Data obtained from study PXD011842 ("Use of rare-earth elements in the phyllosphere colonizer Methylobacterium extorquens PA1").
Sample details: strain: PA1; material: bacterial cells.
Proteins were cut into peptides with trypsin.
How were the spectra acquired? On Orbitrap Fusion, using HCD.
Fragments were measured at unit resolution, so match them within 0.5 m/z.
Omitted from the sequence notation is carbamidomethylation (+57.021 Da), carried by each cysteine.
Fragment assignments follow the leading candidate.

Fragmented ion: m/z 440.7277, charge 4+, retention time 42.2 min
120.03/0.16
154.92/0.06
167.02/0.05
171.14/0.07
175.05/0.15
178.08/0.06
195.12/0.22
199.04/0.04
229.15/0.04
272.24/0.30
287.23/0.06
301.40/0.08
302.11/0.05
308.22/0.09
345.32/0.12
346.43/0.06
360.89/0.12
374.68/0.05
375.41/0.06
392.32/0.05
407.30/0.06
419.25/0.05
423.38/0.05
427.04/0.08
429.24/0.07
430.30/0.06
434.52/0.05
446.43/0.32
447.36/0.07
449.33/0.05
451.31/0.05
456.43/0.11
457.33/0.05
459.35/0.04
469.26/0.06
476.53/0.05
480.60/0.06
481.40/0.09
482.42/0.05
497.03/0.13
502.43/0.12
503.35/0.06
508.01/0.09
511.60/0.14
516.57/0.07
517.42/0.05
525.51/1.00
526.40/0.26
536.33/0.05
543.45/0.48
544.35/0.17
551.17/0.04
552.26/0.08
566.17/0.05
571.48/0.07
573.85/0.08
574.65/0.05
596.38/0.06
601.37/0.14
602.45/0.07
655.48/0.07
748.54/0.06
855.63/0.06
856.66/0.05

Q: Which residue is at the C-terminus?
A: Residue: arginine (R).

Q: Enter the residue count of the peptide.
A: 17 residues in total.

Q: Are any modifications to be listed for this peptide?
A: None to report.

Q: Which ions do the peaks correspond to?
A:
y1 175.05
y3 345.32
y4 446.43
y5 543.45
y5²⁺ 272.24
b2 195.12
b3 308.22
b5 502.43
b6 601.37
b6²⁺ 301.40
b7 748.54
b9²⁺ 497.03
b10²⁺ 525.51
b11²⁺ 573.85
y6-H2O 596.38
immonium F 120.03
y4 isotope 447.36
y5 isotope 544.35
b6 isotope 602.45

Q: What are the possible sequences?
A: GHLGHVFEDGPAPTGLR - 99%

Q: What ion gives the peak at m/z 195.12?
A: It is b2 at m/z 195.12: the first 2 residues (GH), charge 1+.

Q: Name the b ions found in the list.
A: b2, b3, b5, b6, b7, b9, b10 and b11.

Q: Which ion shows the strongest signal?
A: m/z 525.51 corresponds to b10²⁺, i.e. the first 10 residues (GHLGHVFEDG), charge 2+.